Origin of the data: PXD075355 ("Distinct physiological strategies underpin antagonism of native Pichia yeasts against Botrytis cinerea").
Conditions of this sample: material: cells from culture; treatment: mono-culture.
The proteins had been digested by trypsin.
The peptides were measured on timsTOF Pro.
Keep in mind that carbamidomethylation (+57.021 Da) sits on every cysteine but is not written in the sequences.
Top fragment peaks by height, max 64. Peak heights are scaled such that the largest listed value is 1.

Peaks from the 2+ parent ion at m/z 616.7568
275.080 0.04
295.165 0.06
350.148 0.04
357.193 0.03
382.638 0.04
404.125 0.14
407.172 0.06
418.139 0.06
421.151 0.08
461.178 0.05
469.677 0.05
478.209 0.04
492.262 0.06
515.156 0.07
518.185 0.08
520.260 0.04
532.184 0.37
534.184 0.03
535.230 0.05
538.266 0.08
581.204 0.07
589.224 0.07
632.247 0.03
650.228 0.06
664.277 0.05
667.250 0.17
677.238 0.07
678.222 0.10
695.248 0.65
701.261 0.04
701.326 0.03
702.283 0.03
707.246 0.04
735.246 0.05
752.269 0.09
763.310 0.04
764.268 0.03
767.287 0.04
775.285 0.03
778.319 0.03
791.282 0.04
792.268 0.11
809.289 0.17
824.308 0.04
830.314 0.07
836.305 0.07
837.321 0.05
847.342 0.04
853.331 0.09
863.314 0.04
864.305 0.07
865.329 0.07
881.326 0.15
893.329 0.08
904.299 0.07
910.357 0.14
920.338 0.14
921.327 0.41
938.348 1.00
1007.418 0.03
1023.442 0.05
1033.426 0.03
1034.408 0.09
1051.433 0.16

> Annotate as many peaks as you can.
| m/z | ion |
|---|---|
| 295.17 | y2+ |
| 538.27 | y4+ |
| 701.33 | y5+ |
| 275.08 | b2+ |
| 404.13 | b3+ |
| 532.18 | b4+ |
| 695.25 | b5+ |
| 881.33 | b6+ |
| 938.35 | b7+ |
| 1051.43 | b8+ |
| 520.26 | y4-H2O+ |
| 515.16 | b4-NH3+ |
| 677.24 | b5-H2O+ |
| 678.22 | b5-NH3+ |
| 863.31 | b6-H2O+ |
| 864.31 | b6-NH3+ |
| 920.34 | b7-H2O+ |
| 921.33 | b7-NH3+ |
| 1033.43 | b8-H2O+ |
| 1034.41 | b8-NH3+ |
| 667.25 | a5+ |
| 853.33 | a6+ |
| 910.36 | a7+ |
| 1023.44 | a8+ |
| 350.15 | int YW |
| 357.19 | int WGI |
| 407.17 | int YWG |
| 418.14 | int CEQ |
| 478.21 | int QYW |
| 535.23 | int QYWG |
| 581.20 | int CEQY |

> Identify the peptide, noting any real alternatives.
#1 NCEQYWGIY - 99%

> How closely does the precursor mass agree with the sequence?
From the calculated m/z, 616.7557, an error of +1.8 ppm follows.

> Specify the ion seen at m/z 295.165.
The ion y2+ accounts for m/z 295.165: the last 2 residues (IY), charge 1+.

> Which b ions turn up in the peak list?
b2, b3, b4, b5, b6, b7 and b8.